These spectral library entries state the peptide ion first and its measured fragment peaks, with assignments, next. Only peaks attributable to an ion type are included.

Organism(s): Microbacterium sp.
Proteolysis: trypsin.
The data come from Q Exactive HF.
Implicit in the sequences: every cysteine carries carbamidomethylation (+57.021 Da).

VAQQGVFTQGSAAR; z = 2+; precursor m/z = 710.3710
{101.071, 565} [imm Q]
{120.081, 75} [imm F]
{143.118, 211} [a2]
{171.113, 277} [b2]
{175.119, 126} [y1]
{186.087, 45} [int. QG]
{200.103, 166} [int. AQ]
{246.156, 46} [y2]
{257.124, 191} [int. QQ]
{271.176, 33} [a3]
{285.156, 99} [int. QGV]
{299.171, 245} [b3]
{314.144, 33} [int. QQG]
{317.194, 48} [y3]
{328.161, 68} [int. AQQ]
{385.181, 16} [int. AQQG]
{404.225, 45} [y4]
{427.229, 65} [b4]
{444.219, 28} [y5-NH3]
{456.258, 29} [a5]
{461.246, 241} [y5]
{467.227, 32} [b5-NH3]
{484.252, 79} [b5]
{566.295, 28} [b6-NH3]
{572.278, 34} [y6-NH3]
{583.319, 28} [b6]
{589.307, 184} [y6]
{616.313, 43} [y12-H2O++]
{690.352, 402} [y7]
{819.407, 28} [y8-H2O]
{820.388, 23} [y8-NH3]
{837.421, 948} [y8]
{936.488, 223} [y9]
{993.511, 999} [y10]
{1103.557, 41} [b11]
{1104.542, 122} [y11-NH3]
{1121.570, 500} [y11]
{1232.603, 71} [y12-NH3]
{1249.638, 67} [y12]
Match confidence: secure, 99%

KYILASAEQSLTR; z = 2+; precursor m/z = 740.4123
{102.055, 24} [imm E]
{136.075, 125} [imm Y]
{175.119, 185} [y1]
{199.180, 27} [int. IL-CO]
{227.176, 55} [int. IL]
{249.160, 76} [int. YI-CO]
{264.170, 58} [a2]
{274.155, 148} [b2-H2O]
{275.138, 127} [b2-NH3]
{276.168, 36} [y2]
{277.155, 105} [int. YI]
{292.165, 210} [b2]
{377.255, 88} [a3]
{387.239, 237} [b3-H2O]
{388.222, 61} [b3-NH3]
{390.238, 34} [int. YIL]
{405.250, 287} [b3]
{476.284, 134} [y4]
{490.339, 102} [a4]
{518.332, 152} [b4]
{561.374, 65} [a5]
{589.371, 145} [b5]
{604.346, 143} [y5]
{676.408, 28} [b6]
{733.388, 119} [y6]
{804.416, 205} [y7]
{873.445, 28} [y8-H2O]
{891.453, 777} [y8]
{962.489, 999} [y9]
{1075.574, 991} [y10]
{1188.657, 763} [y11]
{1351.725, 412} [y12]
Match confidence: probable, 85%
Other candidates: KYLLASAEQSLTR, outside chance, 10%

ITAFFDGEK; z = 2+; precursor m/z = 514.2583
{74.061, 34} [imm T]
{84.045, 34} [imm E-H2O]
{84.081, 71} [imm K-NH3]
{86.097, 999} [imm L/I]
{120.081, 183} [imm F]
{129.102, 64} [y1-H2O]
{130.086, 41} [y1-NH3]
{145.097, 20} [int. TA-CO]
{147.113, 55} [y1]
{173.092, 41} [int. TA]
{187.144, 240} [a2]
{191.118, 35} [int. AF-CO]
{197.129, 122} [b2-H2O]
{215.139, 118} [b2]
{219.112, 29} [int. AF]
{263.102, 17} [int. FD]
{268.165, 38} [b3-H2O]
{333.177, 160} [y3]
{448.204, 58} [y4]
{449.170, 13} [int. FDGE]
{595.274, 73} [y5]
{742.340, 88} [y6]
{813.378, 198} [y7]
{914.432, 116} [y8]
Match confidence: secure, 99%